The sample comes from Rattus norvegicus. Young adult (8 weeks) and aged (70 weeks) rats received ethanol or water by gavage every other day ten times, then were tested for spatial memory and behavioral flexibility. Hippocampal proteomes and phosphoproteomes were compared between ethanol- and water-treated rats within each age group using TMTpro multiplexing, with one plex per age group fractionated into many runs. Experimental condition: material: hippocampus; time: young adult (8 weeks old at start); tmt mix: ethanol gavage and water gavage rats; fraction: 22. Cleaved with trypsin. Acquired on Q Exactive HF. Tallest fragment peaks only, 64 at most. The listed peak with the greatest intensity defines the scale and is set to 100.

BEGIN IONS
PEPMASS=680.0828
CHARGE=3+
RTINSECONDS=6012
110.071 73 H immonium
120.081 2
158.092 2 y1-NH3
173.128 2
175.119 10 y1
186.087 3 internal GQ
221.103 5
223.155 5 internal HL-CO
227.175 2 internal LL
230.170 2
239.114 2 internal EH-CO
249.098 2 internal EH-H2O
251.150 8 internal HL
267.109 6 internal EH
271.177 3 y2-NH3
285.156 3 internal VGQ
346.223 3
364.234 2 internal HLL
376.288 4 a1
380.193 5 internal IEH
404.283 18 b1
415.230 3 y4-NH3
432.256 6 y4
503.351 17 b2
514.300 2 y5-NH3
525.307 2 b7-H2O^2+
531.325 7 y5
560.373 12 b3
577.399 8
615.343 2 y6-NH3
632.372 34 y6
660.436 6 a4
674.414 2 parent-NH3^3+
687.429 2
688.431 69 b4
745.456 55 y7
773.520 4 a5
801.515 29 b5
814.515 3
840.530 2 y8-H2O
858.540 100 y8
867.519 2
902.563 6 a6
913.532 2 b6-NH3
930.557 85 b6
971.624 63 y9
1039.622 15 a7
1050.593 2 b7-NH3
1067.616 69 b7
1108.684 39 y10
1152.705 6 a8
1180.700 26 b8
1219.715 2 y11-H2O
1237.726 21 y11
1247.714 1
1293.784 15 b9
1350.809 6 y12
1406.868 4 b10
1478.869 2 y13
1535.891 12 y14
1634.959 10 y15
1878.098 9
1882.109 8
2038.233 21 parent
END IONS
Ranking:
1. [TMTpro]-VVGQIEHLLITVGSLR (firm)
Molecular formula: C86[13C]7H161N23[15N]2O25
Calculated mass: 2037.2271 Da
Backbone bonds with an ion: 13 of 15
From protein: Nuclear receptor interacting protein 3 (Nrip3, D4A2K5)
Protein positions: 240-255
Observed mass: 2037.227 Da